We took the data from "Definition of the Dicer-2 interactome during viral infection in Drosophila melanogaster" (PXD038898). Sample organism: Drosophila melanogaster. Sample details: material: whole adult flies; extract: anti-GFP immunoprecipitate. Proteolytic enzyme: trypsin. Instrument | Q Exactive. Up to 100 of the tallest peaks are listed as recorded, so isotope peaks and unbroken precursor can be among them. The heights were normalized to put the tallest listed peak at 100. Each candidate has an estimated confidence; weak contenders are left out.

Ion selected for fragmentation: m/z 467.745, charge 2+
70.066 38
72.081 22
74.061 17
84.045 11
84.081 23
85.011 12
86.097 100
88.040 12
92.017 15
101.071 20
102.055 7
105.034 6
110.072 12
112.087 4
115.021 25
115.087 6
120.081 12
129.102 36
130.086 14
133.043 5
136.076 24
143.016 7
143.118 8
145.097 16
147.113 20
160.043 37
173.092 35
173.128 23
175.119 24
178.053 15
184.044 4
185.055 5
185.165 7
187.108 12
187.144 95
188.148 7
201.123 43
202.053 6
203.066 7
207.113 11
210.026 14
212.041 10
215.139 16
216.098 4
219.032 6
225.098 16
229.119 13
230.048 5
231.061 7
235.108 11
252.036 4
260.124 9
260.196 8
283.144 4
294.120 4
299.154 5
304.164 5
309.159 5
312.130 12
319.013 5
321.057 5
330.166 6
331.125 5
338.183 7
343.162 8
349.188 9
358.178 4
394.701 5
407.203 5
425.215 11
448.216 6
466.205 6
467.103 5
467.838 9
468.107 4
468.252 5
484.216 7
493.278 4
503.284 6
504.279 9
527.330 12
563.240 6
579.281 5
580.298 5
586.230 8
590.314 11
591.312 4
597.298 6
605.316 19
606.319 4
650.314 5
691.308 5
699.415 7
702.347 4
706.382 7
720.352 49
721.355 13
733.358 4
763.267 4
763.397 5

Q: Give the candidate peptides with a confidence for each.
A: TLDTSLER, secure

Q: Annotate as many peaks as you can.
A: 74.061 a1; 84.045 imm E-18; 86.097 imm L/I; 88.040 imm D; 102.055 imm E; 112.087 imm R-17; 175.119 y1; 187.144 a2; 188.148 a2 isotope; 215.139 b2; 304.164 y2; 330.166 b3; 504.279 y4; 702.347 y6-18; 720.352 y6; 721.355 y6 isotope

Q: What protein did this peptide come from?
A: Ryanodine receptor (RyR, Q24498), residues 1455 to 1462.

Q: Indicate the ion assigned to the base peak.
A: That peak, m/z 86.097, is imm L/I: the immonium ion of leucine or isoleucine.

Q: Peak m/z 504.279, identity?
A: m/z 504.279, ion y4, the last 4 residues (SLER), charge 1+.